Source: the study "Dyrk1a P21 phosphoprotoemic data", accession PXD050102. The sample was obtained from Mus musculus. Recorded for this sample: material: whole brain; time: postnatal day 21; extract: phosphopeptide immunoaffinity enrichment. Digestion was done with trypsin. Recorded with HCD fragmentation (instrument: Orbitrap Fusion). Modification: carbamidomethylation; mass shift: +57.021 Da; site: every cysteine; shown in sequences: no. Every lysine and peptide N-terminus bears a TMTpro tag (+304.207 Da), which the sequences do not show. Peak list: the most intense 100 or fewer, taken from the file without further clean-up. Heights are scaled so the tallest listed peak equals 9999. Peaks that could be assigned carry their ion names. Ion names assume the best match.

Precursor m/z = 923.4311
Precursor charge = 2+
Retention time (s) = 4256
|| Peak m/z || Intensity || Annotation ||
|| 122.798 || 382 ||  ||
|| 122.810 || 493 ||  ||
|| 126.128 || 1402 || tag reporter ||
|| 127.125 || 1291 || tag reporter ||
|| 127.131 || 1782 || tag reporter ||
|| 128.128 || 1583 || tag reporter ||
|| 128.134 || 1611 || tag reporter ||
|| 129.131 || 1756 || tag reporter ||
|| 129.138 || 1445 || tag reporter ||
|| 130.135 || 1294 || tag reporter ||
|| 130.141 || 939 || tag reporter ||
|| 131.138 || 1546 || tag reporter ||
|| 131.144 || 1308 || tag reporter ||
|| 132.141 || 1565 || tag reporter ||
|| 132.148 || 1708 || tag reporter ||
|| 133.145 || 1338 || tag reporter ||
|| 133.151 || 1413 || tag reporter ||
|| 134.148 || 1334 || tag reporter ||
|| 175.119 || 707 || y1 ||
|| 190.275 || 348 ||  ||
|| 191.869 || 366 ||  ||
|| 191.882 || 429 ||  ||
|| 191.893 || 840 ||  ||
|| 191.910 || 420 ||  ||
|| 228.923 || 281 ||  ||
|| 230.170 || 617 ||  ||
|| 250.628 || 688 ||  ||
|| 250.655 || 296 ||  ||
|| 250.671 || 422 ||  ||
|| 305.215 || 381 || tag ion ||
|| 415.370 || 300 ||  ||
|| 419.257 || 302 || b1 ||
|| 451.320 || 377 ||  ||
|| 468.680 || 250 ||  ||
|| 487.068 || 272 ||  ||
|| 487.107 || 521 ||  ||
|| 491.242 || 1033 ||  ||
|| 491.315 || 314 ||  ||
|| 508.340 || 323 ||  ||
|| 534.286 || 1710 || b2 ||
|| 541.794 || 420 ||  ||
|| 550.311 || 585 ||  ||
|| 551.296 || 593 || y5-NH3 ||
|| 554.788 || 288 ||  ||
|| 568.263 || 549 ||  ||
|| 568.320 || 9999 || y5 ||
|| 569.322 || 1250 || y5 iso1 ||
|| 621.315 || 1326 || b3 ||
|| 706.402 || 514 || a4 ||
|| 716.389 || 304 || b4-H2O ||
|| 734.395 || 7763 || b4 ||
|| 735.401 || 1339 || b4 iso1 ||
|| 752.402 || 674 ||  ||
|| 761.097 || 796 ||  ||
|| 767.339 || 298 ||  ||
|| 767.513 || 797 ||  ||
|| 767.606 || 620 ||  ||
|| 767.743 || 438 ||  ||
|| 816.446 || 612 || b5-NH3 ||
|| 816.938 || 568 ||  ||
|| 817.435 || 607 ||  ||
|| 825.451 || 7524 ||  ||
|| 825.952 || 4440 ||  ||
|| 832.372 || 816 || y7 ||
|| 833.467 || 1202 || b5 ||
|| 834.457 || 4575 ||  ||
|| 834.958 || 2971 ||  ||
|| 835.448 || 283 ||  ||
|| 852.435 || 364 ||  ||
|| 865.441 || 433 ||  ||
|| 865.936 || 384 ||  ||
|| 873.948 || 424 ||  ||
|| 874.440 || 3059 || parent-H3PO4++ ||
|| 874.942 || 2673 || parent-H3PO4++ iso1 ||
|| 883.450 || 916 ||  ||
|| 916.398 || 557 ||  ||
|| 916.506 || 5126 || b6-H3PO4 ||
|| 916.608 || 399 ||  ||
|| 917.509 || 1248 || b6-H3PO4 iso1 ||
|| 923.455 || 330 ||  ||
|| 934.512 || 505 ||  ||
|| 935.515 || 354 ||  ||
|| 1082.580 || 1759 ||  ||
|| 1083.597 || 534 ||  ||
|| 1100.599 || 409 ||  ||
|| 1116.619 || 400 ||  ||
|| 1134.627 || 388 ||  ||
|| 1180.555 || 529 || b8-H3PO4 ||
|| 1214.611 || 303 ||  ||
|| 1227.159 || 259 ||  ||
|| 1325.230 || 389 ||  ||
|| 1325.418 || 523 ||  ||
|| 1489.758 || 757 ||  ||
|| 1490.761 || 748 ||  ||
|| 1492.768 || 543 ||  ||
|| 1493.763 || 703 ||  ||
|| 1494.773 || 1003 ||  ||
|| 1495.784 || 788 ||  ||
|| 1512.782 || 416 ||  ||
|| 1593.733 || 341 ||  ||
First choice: NDSIVT(ph)PS(ph)PPQAR
P(correct): 99%
Next best: none close
Molecular formula: C66[13C]7H123N19[15N]2O30P2
Calculated monoisotopic mass: 1844.8396 Da
Cleavages seen: 8 of 12
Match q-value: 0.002
Protein match: Mitochondrial fission factor (Mff, Q6PCP5)
Order taken from the database: P7-S8, P9-A12